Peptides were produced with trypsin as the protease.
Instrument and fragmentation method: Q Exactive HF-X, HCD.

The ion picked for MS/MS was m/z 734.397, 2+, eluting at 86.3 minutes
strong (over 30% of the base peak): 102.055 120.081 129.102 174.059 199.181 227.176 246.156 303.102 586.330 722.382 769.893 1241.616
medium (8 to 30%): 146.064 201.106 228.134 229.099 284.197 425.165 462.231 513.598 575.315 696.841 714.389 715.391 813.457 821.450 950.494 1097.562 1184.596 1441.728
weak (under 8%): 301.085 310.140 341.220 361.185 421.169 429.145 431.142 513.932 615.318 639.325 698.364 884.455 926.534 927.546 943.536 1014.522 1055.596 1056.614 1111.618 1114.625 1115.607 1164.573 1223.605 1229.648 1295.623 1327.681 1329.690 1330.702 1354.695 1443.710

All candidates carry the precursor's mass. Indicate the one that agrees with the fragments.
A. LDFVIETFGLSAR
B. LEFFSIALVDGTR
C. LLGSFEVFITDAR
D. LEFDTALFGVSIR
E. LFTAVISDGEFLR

C, which is LLGSFEVFITDAR. Counting the matched b and y ions gives 2 for A, 1 for B, 13 for C, 1 for D and 1 for E.

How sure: 0.99
Peak labels: E immonium (102.055), F immonium (120.081), a2 (199.181), b2 (227.176), y2 (246.156), b3 (284.197), y3 (361.185), int(GSFE) (421.169), y4 (462.231), y5 (575.315), y6 (722.382), y7 (821.450), y8 (950.494), y9 (1097.562), y10 (1184.596), y11-H2O (1223.605), y11 (1241.616), y12 (1354.695)